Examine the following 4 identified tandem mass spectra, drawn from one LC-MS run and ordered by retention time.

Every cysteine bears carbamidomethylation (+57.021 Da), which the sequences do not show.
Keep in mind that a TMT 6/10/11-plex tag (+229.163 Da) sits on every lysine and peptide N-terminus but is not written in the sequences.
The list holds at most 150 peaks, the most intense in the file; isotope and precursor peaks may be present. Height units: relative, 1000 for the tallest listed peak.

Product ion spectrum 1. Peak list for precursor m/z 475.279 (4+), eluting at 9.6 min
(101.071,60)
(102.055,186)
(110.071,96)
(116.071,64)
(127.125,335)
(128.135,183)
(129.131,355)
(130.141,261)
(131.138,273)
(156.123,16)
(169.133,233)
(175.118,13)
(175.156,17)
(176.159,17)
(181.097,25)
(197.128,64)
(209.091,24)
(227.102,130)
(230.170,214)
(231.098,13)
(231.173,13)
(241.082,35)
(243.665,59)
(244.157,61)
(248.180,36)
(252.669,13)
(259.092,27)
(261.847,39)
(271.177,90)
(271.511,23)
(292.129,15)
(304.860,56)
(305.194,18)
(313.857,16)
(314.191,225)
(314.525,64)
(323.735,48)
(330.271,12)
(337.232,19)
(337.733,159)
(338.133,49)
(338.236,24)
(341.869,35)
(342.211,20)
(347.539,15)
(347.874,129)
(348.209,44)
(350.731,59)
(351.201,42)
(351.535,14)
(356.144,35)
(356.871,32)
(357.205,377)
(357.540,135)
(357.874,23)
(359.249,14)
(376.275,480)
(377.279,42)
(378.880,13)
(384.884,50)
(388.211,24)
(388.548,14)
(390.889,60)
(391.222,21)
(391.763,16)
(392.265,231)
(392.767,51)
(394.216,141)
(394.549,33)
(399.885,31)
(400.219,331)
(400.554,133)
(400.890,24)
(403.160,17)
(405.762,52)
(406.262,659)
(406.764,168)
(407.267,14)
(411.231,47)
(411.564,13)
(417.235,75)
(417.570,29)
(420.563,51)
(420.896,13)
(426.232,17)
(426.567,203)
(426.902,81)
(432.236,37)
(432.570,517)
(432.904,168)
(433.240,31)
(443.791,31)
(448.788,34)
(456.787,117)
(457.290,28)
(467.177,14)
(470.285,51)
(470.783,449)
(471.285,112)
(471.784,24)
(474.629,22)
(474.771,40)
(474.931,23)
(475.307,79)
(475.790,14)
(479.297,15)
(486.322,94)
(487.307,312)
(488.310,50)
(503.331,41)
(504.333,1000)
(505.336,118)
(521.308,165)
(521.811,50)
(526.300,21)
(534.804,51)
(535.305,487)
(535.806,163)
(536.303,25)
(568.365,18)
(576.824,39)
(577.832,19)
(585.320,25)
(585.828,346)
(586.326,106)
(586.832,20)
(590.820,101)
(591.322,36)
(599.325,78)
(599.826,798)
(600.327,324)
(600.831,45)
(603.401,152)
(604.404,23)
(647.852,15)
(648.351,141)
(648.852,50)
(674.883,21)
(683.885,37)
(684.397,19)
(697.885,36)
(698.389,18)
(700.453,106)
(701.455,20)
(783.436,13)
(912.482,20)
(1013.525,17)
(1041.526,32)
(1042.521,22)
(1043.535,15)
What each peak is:
y1 376.275
y2 504.333
y2 2+ 252.669
y3 603.401
y4 700.453
y4 2+ 350.731
b2 2+ 337.733
b3 2+ 406.262
b3 3+ 271.177
b4 2+ 470.783
b4 3+ 314.191
b5 2+ 535.305
b5 3+ 357.205
b6 2+ 599.826
b6 3+ 400.219
b7 2+ 648.351
b7 3+ 432.570
b8 2+ 697.885
y1-NH3 359.249
y2-H2O 486.322
y2-NH3 487.307
y2-NH3 2+ 244.157
b5-H2O 2+ 526.300
b6-H2O 2+ 590.820
internal PV-CO 169.133
internal PV 197.128
internal EP-H2O 209.091
internal EP 227.102
internal EE-CO 231.098
internal EE-H2O 241.082
internal EE 259.092
internal EEP-H2O 338.133
internal EEP 356.144
imm Q 101.071
imm E 102.055
imm H 110.071
cleaved tag 230.170
tag reporter 127.125
tag reporter 128.135
tag reporter 129.131
tag reporter 130.141
tag reporter 131.138
cleaved tag isotope 231.173
b3 3+ isotope 271.511
b4 3+ isotope 314.525
b2 2+ isotope 338.236
b5 3+ isotope 357.540
b5 3+ 2nd isotope 357.874
y1 isotope 377.279
b6 3+ isotope 400.554
b6 3+ 2nd isotope 400.890
b3 2+ isotope 406.764
b3 2+ 2nd isotope 407.267
b7 3+ isotope 432.904
b7 3+ 2nd isotope 433.240
b4 2+ isotope 471.285
b4 2+ 2nd isotope 471.784
y2-NH3 isotope 488.310
y2 isotope 505.336
b5 2+ isotope 535.806
b5 2+ 2nd isotope 536.303
b6-H2O 2+ isotope 591.322
b6 2+ isotope 600.327
b6 2+ 2nd isotope 600.831
y3 isotope 604.404
b7 2+ isotope 648.852
b8 2+ isotope 698.389
y4 isotope 701.455
Potential peptides: {"SKHEEEPVQK": "99%"}
Calculated monoisotopic mass: 1897.0878 Da
Protein: RAB3 GTPase activating non-catalytic protein subunit 2 (RAB3GAP2, A0A8V0YUG4)

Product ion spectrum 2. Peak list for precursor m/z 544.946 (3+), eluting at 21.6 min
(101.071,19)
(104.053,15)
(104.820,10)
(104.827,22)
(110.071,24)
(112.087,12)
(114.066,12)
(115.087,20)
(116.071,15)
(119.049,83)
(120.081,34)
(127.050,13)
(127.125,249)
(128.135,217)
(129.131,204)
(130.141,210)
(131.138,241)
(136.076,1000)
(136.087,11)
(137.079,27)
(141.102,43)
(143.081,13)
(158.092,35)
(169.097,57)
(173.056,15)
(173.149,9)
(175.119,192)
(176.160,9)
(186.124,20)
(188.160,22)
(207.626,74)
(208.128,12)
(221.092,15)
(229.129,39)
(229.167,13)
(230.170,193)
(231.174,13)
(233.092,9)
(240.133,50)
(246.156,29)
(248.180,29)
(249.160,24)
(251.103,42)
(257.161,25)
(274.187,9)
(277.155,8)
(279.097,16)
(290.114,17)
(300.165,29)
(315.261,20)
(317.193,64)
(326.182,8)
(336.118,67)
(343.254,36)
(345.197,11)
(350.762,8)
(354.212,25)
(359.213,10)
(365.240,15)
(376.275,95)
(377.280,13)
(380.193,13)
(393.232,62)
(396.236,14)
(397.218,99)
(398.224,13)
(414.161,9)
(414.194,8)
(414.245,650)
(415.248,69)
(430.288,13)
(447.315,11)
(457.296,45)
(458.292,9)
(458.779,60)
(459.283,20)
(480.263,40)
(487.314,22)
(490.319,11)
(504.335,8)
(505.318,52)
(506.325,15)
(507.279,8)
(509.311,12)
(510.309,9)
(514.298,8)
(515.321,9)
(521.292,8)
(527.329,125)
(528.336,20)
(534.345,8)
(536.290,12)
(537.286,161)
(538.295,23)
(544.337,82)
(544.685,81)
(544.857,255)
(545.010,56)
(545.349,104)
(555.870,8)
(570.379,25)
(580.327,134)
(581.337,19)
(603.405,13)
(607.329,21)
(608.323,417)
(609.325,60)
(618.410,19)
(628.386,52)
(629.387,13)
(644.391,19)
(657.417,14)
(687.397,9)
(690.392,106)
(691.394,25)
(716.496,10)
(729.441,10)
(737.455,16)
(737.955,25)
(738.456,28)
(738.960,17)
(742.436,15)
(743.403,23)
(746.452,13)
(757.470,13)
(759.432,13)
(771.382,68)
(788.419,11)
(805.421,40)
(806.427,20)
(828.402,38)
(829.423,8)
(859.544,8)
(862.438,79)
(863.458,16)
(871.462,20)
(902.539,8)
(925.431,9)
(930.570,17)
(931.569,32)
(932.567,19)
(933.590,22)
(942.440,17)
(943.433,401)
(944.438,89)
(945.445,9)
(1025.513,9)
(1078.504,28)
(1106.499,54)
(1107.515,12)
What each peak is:
y1 175.119
y2 246.156
y3 317.193
y4 414.245
y4 2+ 207.626
y5 527.329
y6 690.392
y7 805.421
y8 862.438
b1 393.232
b2 480.263
b3 537.286
b4 608.323
b5 771.382
b6 828.402
b7 943.433
b8 1106.499
y1-NH3 158.092
y2-NH3 229.129
y3-NH3 300.165
y4-H2O 396.236
y4-NH3 397.218
b7-H2O 925.431
a1 365.240
a4 580.327
a8 1078.504
internal AA-CO 115.087
internal PA-CO 141.102
internal AA 143.081
internal PA 169.097
internal GD 173.056
internal YG 221.092
internal PAA 240.133
internal YL-CO 249.160
internal DY-CO 251.103
internal YL 277.155
internal DY 279.097
internal YGD 336.118
imm R-NH3 112.087
imm Y 136.076
cleaved tag 230.170
tag reporter 127.125
tag reporter 128.135
tag reporter 129.131
tag reporter 130.141
tag reporter 131.138
imm Y isotope 137.079
y4 2+ isotope 208.128
cleaved tag isotope 231.174
y4-NH3 isotope 398.224
y4 isotope 415.248
y5 isotope 528.336
b4 isotope 609.325
y6 isotope 691.394
y7 isotope 806.427
b7 isotope 944.438
b7 2nd isotope 945.445
Potential peptides: {"YSGAYGDYLPAAR": "99%"}
Calculated monoisotopic mass: 1631.8147 Da
Protein: RNA-binding protein 14 (RBM14, A0A8V0X366)

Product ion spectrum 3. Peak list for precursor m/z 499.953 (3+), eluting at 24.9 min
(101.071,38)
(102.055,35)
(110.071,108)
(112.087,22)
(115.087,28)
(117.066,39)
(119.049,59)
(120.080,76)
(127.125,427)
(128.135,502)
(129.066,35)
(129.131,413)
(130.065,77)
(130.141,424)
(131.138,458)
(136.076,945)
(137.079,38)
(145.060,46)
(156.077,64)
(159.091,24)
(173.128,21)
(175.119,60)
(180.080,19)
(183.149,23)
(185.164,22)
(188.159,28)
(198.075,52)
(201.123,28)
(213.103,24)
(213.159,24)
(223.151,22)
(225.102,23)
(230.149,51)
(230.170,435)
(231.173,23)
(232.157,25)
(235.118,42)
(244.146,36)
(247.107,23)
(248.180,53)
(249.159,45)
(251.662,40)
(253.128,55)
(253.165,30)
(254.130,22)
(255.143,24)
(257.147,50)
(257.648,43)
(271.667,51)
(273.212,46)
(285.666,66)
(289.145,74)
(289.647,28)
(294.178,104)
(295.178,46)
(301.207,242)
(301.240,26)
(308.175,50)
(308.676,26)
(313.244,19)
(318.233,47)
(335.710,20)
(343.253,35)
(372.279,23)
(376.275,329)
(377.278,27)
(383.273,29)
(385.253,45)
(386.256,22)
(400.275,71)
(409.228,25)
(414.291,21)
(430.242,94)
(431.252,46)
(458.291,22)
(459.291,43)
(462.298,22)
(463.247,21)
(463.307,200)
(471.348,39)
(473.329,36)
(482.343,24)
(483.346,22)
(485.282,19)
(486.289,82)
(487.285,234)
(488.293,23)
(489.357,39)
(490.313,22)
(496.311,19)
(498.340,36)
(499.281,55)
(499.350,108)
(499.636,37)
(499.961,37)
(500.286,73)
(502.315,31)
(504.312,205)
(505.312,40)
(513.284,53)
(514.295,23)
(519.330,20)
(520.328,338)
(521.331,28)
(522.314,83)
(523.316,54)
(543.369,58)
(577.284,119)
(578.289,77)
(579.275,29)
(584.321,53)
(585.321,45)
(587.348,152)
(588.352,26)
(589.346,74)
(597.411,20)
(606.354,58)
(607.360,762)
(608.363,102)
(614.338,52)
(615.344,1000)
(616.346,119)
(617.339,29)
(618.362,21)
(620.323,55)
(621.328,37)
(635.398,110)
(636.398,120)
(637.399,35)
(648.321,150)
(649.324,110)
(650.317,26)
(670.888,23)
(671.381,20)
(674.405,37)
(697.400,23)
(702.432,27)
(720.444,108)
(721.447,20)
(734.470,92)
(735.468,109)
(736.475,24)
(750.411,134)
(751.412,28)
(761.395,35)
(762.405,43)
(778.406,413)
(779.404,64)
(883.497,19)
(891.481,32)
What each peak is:
y1 376.275
y2 463.307
y2 2+ 232.157
y3 520.328
y4 607.360
y5 720.444
b1 301.207
b2 487.285
b3 615.344
b4 778.406
y2-H2O 2+ 223.151
y3-H2O 502.315
y3-H2O 2+ 251.662
y4-H2O 589.346
y5-H2O 702.432
a1 273.212
a2 459.291
a3 587.348
a4 750.411
internal SG-CO 117.066
internal SG 145.060
internal LS-CO 173.128
internal LS 201.123
imm Q 101.071
imm Y 136.076
imm W 159.091
cleaved tag 230.170
tag reporter 127.125
tag reporter 128.135
tag reporter 129.131
tag reporter 130.141
tag reporter 131.138
imm Y isotope 137.079
cleaved tag isotope 231.173
y1 isotope 377.278
b2 isotope 488.293
y3 isotope 521.331
a3 isotope 588.352
y4 isotope 608.363
b3 isotope 616.346
y5 isotope 721.447
a4 isotope 751.412
b4 isotope 779.404
Potential peptides: {"AWQYLSGSK": "99%"}
Calculated monoisotopic mass: 1496.8393 Da
Protein: TBC1 domain family member 10A (TBC1D10A, A0A8V0X4R4)

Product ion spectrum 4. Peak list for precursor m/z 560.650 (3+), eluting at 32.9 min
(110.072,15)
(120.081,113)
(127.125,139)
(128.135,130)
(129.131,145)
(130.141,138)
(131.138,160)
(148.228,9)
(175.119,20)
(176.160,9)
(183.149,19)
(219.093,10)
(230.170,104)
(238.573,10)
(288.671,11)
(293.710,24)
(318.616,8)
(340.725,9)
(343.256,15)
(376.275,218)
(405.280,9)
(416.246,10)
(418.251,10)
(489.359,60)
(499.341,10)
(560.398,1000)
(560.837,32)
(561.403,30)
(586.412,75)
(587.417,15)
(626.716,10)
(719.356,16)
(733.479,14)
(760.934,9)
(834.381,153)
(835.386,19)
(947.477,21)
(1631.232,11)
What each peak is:
y1 376.275
y2 489.359
y3 586.412
y3 2+ 293.710
y4 733.479
b2 418.251
b4 719.356
b5 834.381
b6 947.477
imm F 120.081
cleaved tag 230.170
tag reporter 127.125
tag reporter 128.135
tag reporter 129.131
tag reporter 130.141
tag reporter 131.138
y3 isotope 587.417
b5 isotope 835.386
Potential peptides: {"STWDDIFPLK": "99%"}
Calculated monoisotopic mass: 1678.9336 Da
Protein: Pre-mRNA cleavage complex 2 protein Pcf11 (PCF11, A0A8V0Y3A9)

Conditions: Sample source (organism): Gallus gallus. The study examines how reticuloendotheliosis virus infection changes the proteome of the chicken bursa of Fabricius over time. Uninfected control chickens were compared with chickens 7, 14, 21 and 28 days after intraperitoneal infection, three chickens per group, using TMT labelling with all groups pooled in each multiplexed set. Experimental condition: strain: specific-pathogen-free chicken; material: bursa of Fabricius; fraction: 5. Proteins were proteolysed with trypsin. Note that the data were acquired on Q Exactive Plus with HCD fragmentation.